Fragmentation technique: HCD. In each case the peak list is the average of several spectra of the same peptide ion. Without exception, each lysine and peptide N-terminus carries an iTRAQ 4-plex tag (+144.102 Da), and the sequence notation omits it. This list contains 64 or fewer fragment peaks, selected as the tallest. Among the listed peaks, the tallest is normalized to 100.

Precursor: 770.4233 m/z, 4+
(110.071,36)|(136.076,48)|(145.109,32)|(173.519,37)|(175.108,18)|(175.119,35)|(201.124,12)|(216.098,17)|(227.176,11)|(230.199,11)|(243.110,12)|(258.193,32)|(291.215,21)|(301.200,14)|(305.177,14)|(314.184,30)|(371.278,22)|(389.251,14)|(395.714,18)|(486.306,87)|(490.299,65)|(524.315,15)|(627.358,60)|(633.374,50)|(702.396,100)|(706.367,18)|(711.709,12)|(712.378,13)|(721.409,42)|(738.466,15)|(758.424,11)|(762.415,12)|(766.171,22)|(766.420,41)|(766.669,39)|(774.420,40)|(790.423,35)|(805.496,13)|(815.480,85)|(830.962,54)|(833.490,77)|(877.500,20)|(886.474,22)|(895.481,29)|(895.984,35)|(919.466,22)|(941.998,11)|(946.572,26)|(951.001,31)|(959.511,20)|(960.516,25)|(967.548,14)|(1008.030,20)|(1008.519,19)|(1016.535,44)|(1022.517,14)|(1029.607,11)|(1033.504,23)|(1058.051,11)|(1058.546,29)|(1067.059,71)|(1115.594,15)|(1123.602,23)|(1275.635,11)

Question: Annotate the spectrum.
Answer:
175.12	y1 +R
389.25	y3 +TI
490.30	y4 +T
627.36	y5 +H
314.18	y5++
790.42	y6 +Y
395.71	y6++
919.47	y7 +E
1033.50	y8 +N
1275.64	y10 +EL
774.42	y11++ +K
830.96	y12++ +I
895.48	y13++ +E
959.51	y14++ +Q
1016.54	y15++ +N
1067.06	y16++ +T
711.71	y16+++
1123.60	y17++ +L
258.19	b1 +L
371.28	b2 +L
486.31	b3 +D
633.37	b4 +F
833.49	b6 +SL
946.57	b7 +L
305.18	y5-H2O++
886.47	y13-H2O++
951.00	y14-NH3++
1008.03	y15-NH3++
1058.05	y16-H2O++
1058.55	y16-NH3++
702.40	b5-H2O
815.48	b6-H2O
1029.61	b8-H2O
230.20	a1
805.50	a6
766.17	prec-NH3++++
201.12	internal SL
216.10	internal TN
227.18	internal LL
243.11	internal NQ
110.07	immonium H
136.08	immonium Y
145.11	tag ion
766.42	prec-NH3++++ isotope
766.67	prec-NH3++++ 2nd isotope
895.98	y13++ isotope
1008.52	y15-NH3++ isotope

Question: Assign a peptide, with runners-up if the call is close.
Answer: LLDFSLLTNQEIKELNEYHTTIR (prob. 99%)

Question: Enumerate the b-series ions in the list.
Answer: b1, b2, b3, b4, b6 and b7.

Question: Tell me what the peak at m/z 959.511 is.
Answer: Ion: y14++. m/z: 959.511. Corresponds to the last 14 residues (QEIKELNEYHTTIR), charge 2+.

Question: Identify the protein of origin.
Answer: Aminopeptidase P (APP, A0A144A2H0), residues 721 to 743.

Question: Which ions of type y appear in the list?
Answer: y1, y3, y4, y5, y6, y7, y8, y10, y11, y12, y13, y14, y15, y16 and y17.